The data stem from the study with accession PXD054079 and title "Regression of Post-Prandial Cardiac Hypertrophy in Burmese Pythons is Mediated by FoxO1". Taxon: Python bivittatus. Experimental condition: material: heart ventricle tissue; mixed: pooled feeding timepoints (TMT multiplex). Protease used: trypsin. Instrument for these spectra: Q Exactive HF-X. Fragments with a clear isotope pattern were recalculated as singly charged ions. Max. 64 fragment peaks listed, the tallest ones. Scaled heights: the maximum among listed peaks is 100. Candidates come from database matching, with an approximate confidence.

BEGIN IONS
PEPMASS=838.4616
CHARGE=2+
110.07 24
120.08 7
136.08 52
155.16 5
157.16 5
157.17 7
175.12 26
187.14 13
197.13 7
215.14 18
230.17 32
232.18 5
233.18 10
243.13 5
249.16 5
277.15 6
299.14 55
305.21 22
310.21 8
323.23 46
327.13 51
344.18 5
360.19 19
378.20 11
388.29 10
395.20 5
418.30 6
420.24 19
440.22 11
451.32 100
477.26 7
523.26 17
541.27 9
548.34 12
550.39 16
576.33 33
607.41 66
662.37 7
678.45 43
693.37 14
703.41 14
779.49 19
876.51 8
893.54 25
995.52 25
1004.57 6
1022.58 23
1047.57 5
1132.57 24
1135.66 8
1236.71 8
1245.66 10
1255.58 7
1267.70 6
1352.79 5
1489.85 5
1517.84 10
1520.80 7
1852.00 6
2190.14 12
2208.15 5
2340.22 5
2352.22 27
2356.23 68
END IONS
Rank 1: YYLTLENTAGVK(tmtpro)
Estimated confidence: 99%
Runners-up: none
Modified residues: a TMTpro tag on K12
Molecular formula: C71[13C]7H123N15[15N]2O23
Calculated mass: 1674.9153 Da
Backbone bonds with an ion: 10 of 11
Ions assigned: imm Y (136.08), int. LT-CO (187.14), int. LT-H2O (197.13), int. LT (215.14), int. LE (243.13), int. YL-CO (249.16), int. YL (277.15), a2+ (299.14), cleaved tag (305.21), b2+ (327.13), int. TLE (344.18), int. YLT-H2O (360.19), int. YLT (378.20), b3+ (440.22), y1+ (451.32), b4-H2O+ (523.26), b4+ (541.27), y2+ (550.39), y3+ (607.41), y4+ (678.45), y5+ (779.49), y6-NH3+ (876.51), y6+ (893.54), y7-H2O+ (1004.57), y7+ (1022.58), y8+ (1135.66), y9+ (1236.71)